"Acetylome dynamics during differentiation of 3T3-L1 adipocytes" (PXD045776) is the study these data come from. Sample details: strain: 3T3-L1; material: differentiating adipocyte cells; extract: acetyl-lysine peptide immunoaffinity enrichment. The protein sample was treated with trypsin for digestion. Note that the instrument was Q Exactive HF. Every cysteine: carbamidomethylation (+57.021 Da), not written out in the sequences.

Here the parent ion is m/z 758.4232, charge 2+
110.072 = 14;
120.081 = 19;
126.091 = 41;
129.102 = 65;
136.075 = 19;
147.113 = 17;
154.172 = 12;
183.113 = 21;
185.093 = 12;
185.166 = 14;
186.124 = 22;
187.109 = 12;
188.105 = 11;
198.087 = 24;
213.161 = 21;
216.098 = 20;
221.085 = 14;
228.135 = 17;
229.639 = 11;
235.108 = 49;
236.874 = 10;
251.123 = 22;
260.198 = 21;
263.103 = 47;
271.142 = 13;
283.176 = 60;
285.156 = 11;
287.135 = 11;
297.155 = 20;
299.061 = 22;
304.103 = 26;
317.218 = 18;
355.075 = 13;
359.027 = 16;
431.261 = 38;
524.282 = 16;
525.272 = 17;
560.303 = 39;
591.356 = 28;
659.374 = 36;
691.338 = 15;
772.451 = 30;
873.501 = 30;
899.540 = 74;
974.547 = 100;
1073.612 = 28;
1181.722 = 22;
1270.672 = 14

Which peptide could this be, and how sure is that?
AGVNTVTTLVENK(+42.01)K 99%

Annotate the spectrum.
126.091 is immonium K(ac)-NH3, 129.102 is y1-H2O, 147.113 is y1, 228.135 is b3, 317.218 is y2, 431.261 is y3, 524.282 is b6-H2O, 525.272 is b6-NH3, 560.303 is y4, 659.374 is y5, 772.451 is y6, 873.501 is y7, 974.547 is y8, 1073.612 is y9

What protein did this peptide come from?
Large ribosomal subunit protein eL8 (Rpl7a, P12970), residues 138 to 151; number of other genes with the same peptide: 1.